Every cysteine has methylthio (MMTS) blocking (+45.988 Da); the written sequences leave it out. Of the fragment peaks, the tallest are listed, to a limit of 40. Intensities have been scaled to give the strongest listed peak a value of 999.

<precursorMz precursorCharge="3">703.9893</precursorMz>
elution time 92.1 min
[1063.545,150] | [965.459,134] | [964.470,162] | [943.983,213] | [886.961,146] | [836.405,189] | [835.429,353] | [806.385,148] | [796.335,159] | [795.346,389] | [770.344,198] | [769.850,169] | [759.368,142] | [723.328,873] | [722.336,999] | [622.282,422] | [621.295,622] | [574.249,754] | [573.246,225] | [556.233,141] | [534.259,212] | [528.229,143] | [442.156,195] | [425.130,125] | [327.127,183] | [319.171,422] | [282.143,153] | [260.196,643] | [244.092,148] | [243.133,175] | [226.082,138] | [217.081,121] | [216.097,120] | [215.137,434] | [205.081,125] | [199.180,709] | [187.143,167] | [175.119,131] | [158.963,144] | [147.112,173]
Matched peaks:
175.119: y1
319.171: y3
534.259: y5
621.295: y6
722.336: y7
835.429: y8
964.470: y9
244.092: b2
573.246: b5
226.082: b2-H2O
327.127: b3-H2O
442.156: b4-H2O
556.233: b5-NH3
216.097: a2
282.143: PPS internal
574.249: PPSYE internal
Best candidate: ENTDLPPSYEEITSTNGSR (prob. 99%)
Mods: none
Formula: C87H136N24O37
Monoisotopic mass: 2108.9498 Da
Error: -1.8 ppm
Intensity explained: 44%
Cleavages seen: 9 of 18
Source protein: Protein PAL1 (PAL1, Q05518)
Organism: Saccharomyces cerevisiae
Observed mass: 2108.946 Da

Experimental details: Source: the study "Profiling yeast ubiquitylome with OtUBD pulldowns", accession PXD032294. The sample was prepared from Saccharomyces cerevisiae. Sample details: material: whole cell lysate, affinity pulldown eluate; medium: YPD; time: mid-exponential phase. The proteins had been digested by trypsin. Data acquired on Q Exactive.